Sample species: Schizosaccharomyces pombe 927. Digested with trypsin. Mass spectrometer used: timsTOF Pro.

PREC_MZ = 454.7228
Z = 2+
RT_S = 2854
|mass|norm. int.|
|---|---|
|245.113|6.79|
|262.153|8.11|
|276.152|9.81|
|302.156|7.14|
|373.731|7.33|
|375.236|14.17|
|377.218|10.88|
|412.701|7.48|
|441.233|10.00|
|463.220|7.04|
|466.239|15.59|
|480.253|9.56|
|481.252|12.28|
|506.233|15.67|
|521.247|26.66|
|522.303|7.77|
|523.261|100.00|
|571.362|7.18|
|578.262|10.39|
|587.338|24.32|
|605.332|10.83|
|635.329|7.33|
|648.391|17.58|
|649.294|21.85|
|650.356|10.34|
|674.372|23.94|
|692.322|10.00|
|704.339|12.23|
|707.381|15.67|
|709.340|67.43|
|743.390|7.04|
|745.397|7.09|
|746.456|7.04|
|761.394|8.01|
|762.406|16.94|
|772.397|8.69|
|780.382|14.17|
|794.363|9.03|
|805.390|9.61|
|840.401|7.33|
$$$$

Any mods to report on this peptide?
No reportable modification.

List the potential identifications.
QAWGGFSR
Confidence: 0.99

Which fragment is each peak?
262.153,y2
466.239,y4
506.233,y5-NH3
523.261,y5
692.322,y6-NH3
709.340,y6
780.382,y7

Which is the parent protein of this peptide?
Uncharacterized transporter C4B3.13 (SPCC4B3.13, Q9USK3), residues 306 to 313.

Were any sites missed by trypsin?
No.

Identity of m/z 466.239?
You are looking at y4 at m/z 466.239, which corresponds to the last 4 residues (GFSR), charge 1+.

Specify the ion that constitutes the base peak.
For m/z 523.261, the assignment is y5: the last 5 residues (GGFSR), charge 1+.